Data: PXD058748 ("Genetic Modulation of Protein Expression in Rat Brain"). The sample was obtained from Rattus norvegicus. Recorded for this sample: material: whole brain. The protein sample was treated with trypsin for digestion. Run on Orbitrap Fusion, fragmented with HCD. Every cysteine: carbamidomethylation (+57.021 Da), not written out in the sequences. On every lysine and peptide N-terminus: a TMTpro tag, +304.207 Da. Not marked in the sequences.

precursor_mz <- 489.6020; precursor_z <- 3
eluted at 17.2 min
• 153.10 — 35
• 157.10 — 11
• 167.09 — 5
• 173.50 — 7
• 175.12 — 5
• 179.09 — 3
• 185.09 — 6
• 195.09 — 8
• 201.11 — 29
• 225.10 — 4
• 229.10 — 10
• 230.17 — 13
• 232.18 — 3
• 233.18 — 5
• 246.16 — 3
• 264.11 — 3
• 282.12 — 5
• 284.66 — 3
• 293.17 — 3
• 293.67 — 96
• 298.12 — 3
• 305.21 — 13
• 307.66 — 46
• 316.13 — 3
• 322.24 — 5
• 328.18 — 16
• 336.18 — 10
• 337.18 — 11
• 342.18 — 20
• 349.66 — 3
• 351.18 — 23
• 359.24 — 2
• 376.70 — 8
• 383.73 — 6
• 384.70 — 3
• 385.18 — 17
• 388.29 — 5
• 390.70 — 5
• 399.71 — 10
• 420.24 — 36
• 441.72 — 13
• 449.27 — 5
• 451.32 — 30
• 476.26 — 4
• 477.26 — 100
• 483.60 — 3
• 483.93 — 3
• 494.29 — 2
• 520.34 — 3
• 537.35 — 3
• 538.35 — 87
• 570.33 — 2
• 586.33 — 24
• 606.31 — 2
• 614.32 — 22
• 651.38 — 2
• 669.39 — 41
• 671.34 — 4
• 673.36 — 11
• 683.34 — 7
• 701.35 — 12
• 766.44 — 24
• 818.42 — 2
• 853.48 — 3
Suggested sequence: DGHSPMSK
Conf.: almost certain
Precursor mass error: -0.2 ppm
Explained intensity: 68%
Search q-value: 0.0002
Precursor neutral mass: 1465.784 Da
Order not shown by the fragments: none
What each peak is:
- internal SP-28, 157.10
- internal GH-28, 167.09
- internal SP, 185.09
- internal GH, 195.09
- internal PM-28, 201.11
- internal HS, 225.10
- internal PM, 229.10
- internal GHS-18, 264.11
- internal GHS, 282.12
- internal SPM-18, 298.12
- whole tag, 305.21
- b_3^2, 307.66
- internal SPM, 316.13
- b_4-18^2, 342.18
- b_4^2, 351.18
- y_4^2, 383.73
- b_5-18^2, 390.70
- b_5^2, 399.71
- b_1, 420.24
- a_2, 449.27
- y_1, 451.32
- b_2, 477.26
- prec-18^3, 483.60
- prec-18^3+i, 483.93
- y_2-18, 520.34
- y_2, 538.35
- a_3, 586.33
- b_3, 614.32
- y_3-18, 651.38
- y_3, 669.39
- a_4, 673.36
- b_4-18, 683.34
- b_4, 701.35
- y_4, 766.44
- y_5, 853.48